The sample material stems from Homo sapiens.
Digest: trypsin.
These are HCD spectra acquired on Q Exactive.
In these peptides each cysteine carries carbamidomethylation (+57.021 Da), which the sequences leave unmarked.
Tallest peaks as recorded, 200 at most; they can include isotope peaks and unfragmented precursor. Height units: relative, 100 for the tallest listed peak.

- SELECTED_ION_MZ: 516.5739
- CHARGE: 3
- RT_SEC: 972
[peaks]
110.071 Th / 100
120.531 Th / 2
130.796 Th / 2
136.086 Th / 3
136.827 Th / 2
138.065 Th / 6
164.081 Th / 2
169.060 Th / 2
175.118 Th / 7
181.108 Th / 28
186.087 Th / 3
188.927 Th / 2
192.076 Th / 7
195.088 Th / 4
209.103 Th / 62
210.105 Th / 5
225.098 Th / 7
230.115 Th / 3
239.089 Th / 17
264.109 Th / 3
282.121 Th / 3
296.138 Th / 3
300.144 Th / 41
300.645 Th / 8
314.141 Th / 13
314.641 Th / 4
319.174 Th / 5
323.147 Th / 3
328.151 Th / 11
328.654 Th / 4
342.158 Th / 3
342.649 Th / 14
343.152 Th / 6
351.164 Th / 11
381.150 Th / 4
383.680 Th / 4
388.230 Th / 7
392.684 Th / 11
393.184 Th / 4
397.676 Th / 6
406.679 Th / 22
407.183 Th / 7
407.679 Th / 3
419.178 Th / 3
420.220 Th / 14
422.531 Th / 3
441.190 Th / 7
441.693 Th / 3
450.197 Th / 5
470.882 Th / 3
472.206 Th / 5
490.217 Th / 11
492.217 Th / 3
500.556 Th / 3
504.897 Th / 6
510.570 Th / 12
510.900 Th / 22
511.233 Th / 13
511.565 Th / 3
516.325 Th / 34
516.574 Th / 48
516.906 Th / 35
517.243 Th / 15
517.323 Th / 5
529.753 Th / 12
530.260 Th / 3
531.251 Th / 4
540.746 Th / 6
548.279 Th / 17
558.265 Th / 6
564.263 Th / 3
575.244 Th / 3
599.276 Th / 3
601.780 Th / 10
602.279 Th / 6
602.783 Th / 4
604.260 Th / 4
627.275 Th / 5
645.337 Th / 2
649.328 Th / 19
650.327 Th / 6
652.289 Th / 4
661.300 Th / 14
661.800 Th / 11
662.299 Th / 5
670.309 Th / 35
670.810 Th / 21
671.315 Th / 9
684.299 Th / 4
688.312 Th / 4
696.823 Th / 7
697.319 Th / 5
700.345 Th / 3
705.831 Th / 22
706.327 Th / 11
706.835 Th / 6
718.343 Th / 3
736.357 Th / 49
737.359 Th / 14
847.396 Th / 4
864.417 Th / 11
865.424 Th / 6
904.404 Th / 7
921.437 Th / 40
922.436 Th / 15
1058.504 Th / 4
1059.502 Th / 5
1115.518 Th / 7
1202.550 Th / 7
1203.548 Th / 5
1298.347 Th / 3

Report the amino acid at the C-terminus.
Residue: arginine (R).

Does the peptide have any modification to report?
None.

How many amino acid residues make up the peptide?
Its length is 15 residues.

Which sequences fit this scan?
#1 HAHSGHGQSTQTGSR, 99%

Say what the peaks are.
110.071 -> imm H, 209.103 -> b2, 736.357 -> y7, 516.574 -> precursor(3+), 921.437 -> y9, 670.309 -> y13(2+), 516.906 -> precursor(3+) isotope, 181.108 -> a2, 510.900 -> precursor-NH3(3+), 705.831 -> y14(2+), 406.679 -> b8(2+), 670.810 -> y13(2+) isotope, 649.328 -> y6, 548.279 -> y5, 517.243 -> precursor(3+) 2nd isotope, 922.436 -> y9 isotope, 737.359 -> y7 isotope, 661.300 -> y13-H2O(2+), 342.649 -> b7(2+), 420.220 -> y4, 511.233 -> precursor-NH3(3+) isotope, 314.141 -> b6(2+), 510.570 -> precursor-H2O(3+), 529.753 -> y10(2+), 661.800 -> y13-H2O(2+) isotope, 328.151 -> b3-H2O, 864.417 -> y8, 706.327 -> y14(2+) isotope, 490.217 -> b5, 601.780 -> y12(2+), 671.315 -> y13(2+) 2nd isotope, 1202.550 -> y12, 175.118 -> y1, 1115.518 -> y11, 441.190 -> b9-H2O(2+), 407.183 -> b8(2+) isotope, 696.823 -> y14-H2O(2+), 225.098 -> int(HS), 904.404 -> y9-NH3, 650.327 -> y6 isotope, 558.265 -> y11(2+), 706.835 -> y14(2+) 2nd isotope, 343.152 -> b7(2+) isotope, 865.424 -> y8 isotope, 397.676 -> b8-H2O(2+), 602.279 -> y12(2+) isotope, 472.206 -> b5-H2O, 450.197 -> b9(2+), 319.174 -> y3, 210.105 -> b2 isotope, 1203.548 -> y12 isotope, 697.319 -> y14-H2O(2+) isotope, 662.299 -> y13-H2O(2+) 2nd isotope, 627.275 -> b6, 1059.502 -> y10 isotope, 195.088 -> int(GH), 1058.504 -> y10, 847.396 -> y8-NH3, 531.251 -> y5-NH3, 684.299 -> b7, 602.783 -> y12(2+) 2nd isotope, 314.641 -> b6(2+) isotope, 323.147 -> int(HGQ), 282.121 -> int(HSG), 599.276 -> a6, 264.109 -> int(HSG-H2O), 419.178 -> int(HSGH), 718.343 -> y7-H2O, 230.115 -> int(TQ), 186.087 -> int(GQ), 441.693 -> b9-H2O(2+) isotope, 296.138 -> int(AHS), 511.565 -> precursor-NH3(3+) 2nd isotope

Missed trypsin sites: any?
No missed cleavages.

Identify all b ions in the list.
b2, b5, b6, b7, b8 and b9.